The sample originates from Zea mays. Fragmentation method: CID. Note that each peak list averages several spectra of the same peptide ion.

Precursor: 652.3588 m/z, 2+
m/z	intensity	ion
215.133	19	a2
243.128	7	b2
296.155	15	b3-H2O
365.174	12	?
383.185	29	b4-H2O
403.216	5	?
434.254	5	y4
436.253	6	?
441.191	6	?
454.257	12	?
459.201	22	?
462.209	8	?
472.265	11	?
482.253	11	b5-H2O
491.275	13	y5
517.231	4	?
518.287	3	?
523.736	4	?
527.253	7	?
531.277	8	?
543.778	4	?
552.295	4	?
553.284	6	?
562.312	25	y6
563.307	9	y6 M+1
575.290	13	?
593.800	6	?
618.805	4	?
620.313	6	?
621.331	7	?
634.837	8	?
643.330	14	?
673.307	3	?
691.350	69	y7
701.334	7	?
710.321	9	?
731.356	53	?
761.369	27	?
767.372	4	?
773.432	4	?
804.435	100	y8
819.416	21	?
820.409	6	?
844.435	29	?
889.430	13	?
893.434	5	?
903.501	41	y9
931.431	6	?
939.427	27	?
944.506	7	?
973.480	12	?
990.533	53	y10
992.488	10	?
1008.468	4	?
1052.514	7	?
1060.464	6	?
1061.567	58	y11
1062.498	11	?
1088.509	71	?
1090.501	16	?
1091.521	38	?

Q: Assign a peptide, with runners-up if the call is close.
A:
* EIASVIEAGSLSK	0.99

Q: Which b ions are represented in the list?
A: b2.

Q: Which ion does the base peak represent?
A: m/z: 804.435 | Ion: y8 | Description: the last 8 residues (IEAGSLSK), charge 1+

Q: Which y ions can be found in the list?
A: y4, y5, y6, y7, y8, y9, y10 and y11.

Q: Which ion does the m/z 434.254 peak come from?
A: The identity of the m/z 434.254 peak is y4: the last 4 residues (SLSK), charge 1+.